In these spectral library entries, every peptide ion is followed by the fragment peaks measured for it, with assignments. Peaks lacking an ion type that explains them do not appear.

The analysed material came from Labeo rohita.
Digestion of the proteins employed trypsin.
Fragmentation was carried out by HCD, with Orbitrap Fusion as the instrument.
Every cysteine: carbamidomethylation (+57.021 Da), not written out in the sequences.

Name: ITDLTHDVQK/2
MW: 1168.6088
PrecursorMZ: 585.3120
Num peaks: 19
101.070 50 imm Q
110.070 26 imm H
129.101 85 y1-18
130.085 34 y1-17
147.112 79 y1
187.143 75 a2
215.137 48 b2
312.154 31 b3-18
330.163 45 b3
374.237 25 y3
478.242 31 y8(2+)
489.263 32 y4
528.763 97 y9(2+)
576.296 22 precursor-18(2+)
626.322 56 y5
727.369 77 y6
840.450 29 y7
955.476 100 y8
1056.516 90 y9
Reliability: 99%

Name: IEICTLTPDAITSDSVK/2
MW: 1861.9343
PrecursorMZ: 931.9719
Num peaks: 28
133.042 6 imm C(cam)
215.137 18 a2
243.132 57 b2
262.083 6 int. CT
274.120 10 int. IC
356.215 17 b3
357.157 10 int. ICT-18
375.167 14 int. ICT
403.164 6 int. EIC
476.215 5 int. CTLT
488.249 6 int. ICTL
498.252 5 int. PDAIT
504.209 5 int. EICT
535.267 6 y5
589.297 4 a5
599.283 10 b5-18
617.290 10 b5
636.315 15 y6
749.396 6 y7
820.435 10 y8
831.428 4 b7
1032.512 100 y10
1133.559 50 y11
1246.644 18 y12
1347.691 19 y13
1348.691 20 y13 M+1
1507.716 9 y14
1508.717 12 y14 M+1
Reliability: 99%

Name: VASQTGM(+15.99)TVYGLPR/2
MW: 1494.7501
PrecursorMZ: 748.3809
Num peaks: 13
101.070 23 imm Q
136.075 29 imm Y
143.116 39 a2
171.111 43 b2
175.117 54 y1
272.169 85 y2
442.272 75 y4
605.335 84 y5
610.809 32 y11-18(2+)
805.445 47 y7
945.504 68 y9-64
1009.500 100 y9
1110.548 83 y10
Reliability: 99%

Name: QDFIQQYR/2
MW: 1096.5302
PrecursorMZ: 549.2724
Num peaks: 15
101.070 22 a1
120.080 84 imm F
136.074 37 imm Y
175.117 46 y1
226.080 23 b2-18
242.147 16 int. IQ
244.091 23 b2
338.179 22 y2
466.237 35 y3
540.263 72 precursor-18(2+)
577.267 26 y4-17
594.295 100 y4
707.375 45 y5
854.439 61 y6
969.466 21 y7
Reliability: 99%